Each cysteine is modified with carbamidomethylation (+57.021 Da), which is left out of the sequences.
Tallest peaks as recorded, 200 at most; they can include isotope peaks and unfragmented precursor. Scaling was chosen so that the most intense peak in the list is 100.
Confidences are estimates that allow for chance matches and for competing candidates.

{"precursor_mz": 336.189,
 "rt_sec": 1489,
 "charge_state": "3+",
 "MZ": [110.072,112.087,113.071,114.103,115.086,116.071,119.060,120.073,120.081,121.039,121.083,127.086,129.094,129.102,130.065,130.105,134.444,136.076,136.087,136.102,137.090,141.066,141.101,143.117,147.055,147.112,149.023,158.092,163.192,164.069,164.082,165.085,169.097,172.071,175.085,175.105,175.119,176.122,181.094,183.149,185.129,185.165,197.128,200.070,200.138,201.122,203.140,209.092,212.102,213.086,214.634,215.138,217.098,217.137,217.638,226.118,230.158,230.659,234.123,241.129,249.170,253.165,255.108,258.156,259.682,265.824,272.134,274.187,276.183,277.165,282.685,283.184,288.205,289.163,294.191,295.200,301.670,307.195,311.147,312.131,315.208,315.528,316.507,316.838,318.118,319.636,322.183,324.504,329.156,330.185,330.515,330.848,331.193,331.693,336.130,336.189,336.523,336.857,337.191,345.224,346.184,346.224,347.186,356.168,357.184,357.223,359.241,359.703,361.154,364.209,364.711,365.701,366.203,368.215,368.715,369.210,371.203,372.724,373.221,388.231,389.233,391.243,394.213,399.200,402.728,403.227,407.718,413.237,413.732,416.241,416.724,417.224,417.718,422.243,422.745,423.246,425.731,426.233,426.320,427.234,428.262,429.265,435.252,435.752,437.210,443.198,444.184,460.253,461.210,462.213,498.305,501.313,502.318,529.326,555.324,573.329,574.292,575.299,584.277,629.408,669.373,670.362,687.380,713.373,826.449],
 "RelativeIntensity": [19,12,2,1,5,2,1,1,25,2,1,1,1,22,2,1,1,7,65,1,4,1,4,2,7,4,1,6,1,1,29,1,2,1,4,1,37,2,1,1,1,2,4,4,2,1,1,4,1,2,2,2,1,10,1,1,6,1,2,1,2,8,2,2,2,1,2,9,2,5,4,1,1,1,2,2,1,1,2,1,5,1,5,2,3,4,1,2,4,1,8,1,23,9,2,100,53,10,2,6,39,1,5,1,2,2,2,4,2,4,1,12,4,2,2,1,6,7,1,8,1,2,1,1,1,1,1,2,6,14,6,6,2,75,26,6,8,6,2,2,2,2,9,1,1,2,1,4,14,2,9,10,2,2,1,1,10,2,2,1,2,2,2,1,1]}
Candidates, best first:
1) [+26.0157]-HLRLDGNR | 0.90
Mods: an acetaldehyde adduct on the N-terminus
Calculated mass: 1005.5468 Da
Cleavages seen: 7 of 7
Protein: Lumican (LUM, P51884)
Residues: 308-315
Taxon: Homo sapiens
Measured neutral mass: 1005.545 Da
Order not shown by the fragments: none
Ions assigned: y(1) = 175.119, y(2) = 289.163, y(3) = 346.184, y(4) = 461.210, y(5) = 574.292, y(6)^2 = 365.701, y(7)^2 = 422.243, b(1) = 164.082, b(2) = 277.165, b(3)^2 = 217.137, b(5)^2 = 331.193, b(6)^2 = 359.703, b(7)^2 = 416.724, y(1)-NH3 = 158.092, y(2)-NH3 = 272.134, y(3)-NH3 = 329.156, y(4)-H2O = 443.198, y(4)-NH3 = 444.184, y(6)-NH3 = 713.373, y(6)-NH3^2 = 357.184, y(7)-NH3 = 826.449, y(7)-H2O^2 = 413.237, y(7)-NH3^2 = 413.732, b(3)-NH3 = 416.241, b(4)-NH3 = 529.326, b(7)-H2O^2 = 407.718, a(1) = 136.087, a(2) = 249.170, p-H2O^3 = 330.185, p-NH3^3 = 330.515, p^3 = 336.189, int. GN = 172.071, int. LRLD = 498.305, imm. H = 110.072, imm. R-NH3 = 112.087, a(1) 13C = 137.090, b(1) 13C = 165.085, y(1) 13C = 176.122, b(3)^2 13C = 217.638, p-NH3^3 13C = 330.848, b(5)^2 13C = 331.693, p^3 13C = 336.523, p^3 13C2 = 336.857, p^3 13C3 = 337.191, y(3) 13C = 347.186, y(6)^2 13C = 366.203, b(7)^2 13C = 417.224, y(7)^2 13C = 422.745, y(7)^2 13C2 = 423.246, y(4) 13C = 462.213, y(5) 13C = 575.299

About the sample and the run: The sample was taken from Homo sapiens. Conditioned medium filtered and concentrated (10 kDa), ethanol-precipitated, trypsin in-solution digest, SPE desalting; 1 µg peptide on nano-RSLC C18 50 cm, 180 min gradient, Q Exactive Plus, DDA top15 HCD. Proteolysis was carried out with trypsin. Ions fragmented via HCD.